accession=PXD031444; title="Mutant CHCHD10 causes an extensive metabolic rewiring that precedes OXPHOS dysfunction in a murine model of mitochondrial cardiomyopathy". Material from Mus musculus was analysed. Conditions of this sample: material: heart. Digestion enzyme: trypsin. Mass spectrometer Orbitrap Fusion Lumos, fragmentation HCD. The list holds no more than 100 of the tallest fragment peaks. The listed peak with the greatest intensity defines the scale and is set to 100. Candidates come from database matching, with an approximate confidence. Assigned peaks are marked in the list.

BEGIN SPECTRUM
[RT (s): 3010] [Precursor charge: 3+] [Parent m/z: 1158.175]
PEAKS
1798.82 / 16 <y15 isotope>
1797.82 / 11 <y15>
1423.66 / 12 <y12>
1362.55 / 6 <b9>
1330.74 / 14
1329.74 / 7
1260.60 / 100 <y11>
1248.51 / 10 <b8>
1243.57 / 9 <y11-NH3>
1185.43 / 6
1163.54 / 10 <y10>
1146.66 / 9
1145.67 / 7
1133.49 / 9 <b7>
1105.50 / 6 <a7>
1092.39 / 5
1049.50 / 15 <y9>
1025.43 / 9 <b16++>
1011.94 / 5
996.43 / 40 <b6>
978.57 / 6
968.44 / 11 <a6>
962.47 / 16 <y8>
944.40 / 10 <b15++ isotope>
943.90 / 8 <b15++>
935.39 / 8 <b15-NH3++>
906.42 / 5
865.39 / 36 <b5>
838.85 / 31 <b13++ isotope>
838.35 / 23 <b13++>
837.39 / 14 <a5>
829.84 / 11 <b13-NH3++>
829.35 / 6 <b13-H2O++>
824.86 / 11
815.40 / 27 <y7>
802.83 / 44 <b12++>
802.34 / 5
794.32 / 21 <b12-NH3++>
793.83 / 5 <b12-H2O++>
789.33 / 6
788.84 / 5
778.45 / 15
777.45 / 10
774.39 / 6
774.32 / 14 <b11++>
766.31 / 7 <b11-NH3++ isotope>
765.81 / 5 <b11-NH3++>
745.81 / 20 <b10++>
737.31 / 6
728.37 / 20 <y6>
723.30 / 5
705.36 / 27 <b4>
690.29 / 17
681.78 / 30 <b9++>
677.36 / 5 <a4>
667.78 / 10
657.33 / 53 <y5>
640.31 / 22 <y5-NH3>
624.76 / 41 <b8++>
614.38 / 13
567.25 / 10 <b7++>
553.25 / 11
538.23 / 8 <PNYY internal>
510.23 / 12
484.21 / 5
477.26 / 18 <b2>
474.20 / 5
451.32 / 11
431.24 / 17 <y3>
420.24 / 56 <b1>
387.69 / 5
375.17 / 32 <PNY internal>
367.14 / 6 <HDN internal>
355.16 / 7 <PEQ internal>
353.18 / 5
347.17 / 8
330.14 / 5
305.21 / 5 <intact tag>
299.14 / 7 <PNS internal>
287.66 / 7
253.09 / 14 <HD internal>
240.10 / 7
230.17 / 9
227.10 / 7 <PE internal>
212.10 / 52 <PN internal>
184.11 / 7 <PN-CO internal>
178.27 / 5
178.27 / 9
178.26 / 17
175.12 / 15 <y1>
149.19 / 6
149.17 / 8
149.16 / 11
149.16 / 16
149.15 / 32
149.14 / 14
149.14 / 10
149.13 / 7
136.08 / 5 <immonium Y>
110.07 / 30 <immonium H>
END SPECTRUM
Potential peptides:
1) (tmtpro)-DGPMC(cam)MHDNQGGAPNYYPNSFSAPEQQR (prob. 99%)
Molecular formula: C140[13C]7H215N41[15N]2O49S3 | Calculated monoisotopic mass: 3471.4991 Da | Matched intensity: 73% | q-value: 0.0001 | Observed mass: 3471.503 Da